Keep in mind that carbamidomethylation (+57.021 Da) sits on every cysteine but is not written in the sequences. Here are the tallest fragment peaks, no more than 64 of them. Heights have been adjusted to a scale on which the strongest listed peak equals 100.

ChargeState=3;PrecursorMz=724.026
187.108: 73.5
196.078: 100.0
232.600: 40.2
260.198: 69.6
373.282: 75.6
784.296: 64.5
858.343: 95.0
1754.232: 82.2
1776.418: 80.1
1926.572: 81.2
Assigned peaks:
260.198  y2
373.282  y3
858.343  b7
Peptide call: CDVRDPDM[+15.9949]VHNTVLELIK 60%; another sequence or form 40%
Observed mass: 2169.056 Da

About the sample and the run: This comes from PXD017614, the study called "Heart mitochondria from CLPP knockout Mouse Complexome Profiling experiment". The sample derives from Mus musculus. Conditions of this sample: material: heart mitochondria; extract: digitonin, BN-PAGE gel slices. The sample was digested using trypsin. Data were collected on Q Exactive. These are deconvoluted peaks, so an ion of higher charge, the precursor included, can appear at its 1+ m/z.